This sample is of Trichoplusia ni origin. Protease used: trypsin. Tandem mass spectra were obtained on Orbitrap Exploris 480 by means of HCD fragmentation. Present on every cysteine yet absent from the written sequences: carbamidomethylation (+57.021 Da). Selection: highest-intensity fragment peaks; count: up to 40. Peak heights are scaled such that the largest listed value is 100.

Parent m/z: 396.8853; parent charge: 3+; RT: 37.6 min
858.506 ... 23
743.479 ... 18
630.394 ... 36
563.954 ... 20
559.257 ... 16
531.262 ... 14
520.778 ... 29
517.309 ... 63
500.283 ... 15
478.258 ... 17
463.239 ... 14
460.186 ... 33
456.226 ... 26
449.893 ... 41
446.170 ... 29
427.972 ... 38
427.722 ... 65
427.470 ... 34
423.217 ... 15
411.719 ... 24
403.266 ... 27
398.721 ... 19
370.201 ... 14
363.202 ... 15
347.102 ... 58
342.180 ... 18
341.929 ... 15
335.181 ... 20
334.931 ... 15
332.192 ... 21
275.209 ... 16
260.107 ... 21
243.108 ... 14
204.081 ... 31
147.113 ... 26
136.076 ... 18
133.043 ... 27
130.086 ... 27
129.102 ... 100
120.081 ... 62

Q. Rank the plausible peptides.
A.
- VCADLINGAKK: 0.99

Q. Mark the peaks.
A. {"y1-H2O": 129.102, "y5": 517.309, "int CAD": 347.102, "y6": 630.394, "int CADL": 460.186, "b4": 446.170, "y4": 403.266, "y1-NH3": 130.086, "imm(C(cam))": 133.043, "y1": 147.113, "y8": 858.506, "b2": 260.107, "y7": 743.479, "b5": 559.257, "y2": 275.209, "y5-NH3": 500.283, "a5": 531.262, "int NGA": 243.108}

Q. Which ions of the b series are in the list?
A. b2, b4 and b5.

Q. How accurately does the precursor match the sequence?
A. By calculation the m/z is 396.8850, which means an error of +0.7 ppm.

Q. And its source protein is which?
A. Small ribosomal subunit protein uS10 (LOC113494440, A0A7E5VJV1), residues 39 to 49.